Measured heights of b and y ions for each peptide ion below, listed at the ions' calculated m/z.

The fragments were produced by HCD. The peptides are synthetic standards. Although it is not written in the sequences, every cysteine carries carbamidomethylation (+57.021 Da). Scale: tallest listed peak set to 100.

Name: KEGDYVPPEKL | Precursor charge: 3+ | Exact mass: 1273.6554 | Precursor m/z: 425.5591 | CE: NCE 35
132.10 <10> = y1
243.65 <3> = y4 2+
258.14 <10> = b2
260.20 <36> = y2
292.18 <36> = y5 2+
315.17 <7> = b3
389.24 <8> = y3
430.19 <24> = b4
486.29 <54> = y4
583.34 <100> = y5
593.26 <52> = b5
692.33 <10> = b6

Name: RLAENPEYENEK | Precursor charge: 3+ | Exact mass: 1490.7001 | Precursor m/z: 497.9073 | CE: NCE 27
147.11 <2> = y1
270.19 <3> = b2
276.16 <2> = y2
292.66 <3> = b5 2+
341.19 <4> = b6 2+
341.23 <10> = b3
341.66 <3> = y5 2+
390.20 <6> = y3
405.71 <1> = b7 2+
454.70 <65> = y7 2+
470.27 <29> = b4
519.24 <11> = y4
584.32 <100> = b5
682.30 <63> = y5
810.41 <7> = b7
811.35 <13> = y6
908.40 <10> = y7

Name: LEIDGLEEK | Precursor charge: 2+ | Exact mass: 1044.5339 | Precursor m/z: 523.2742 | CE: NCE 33
147.11 <6> = y1
243.13 <72> = b2
276.16 <14> = y2
405.20 <14> = y3
471.24 <1> = b4
518.28 <5> = y4
528.27 <4> = b5
575.30 <41> = y5
690.33 <59> = y6
803.41 <100> = y7
932.46 <38> = y8

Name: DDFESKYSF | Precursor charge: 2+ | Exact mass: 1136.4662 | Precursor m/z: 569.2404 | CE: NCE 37
166.09 <100> = y1
231.06 <92> = b2
253.12 <48> = y2
378.13 <24> = b3
416.18 <18> = y3
454.21 <3> = y7 2+
507.17 <11> = b4
544.28 <32> = y4
594.20 <7> = b5
631.31 <78> = y5
760.35 <37> = y6
885.36 <12> = b7
907.42 <9> = y7
972.39 <4> = b8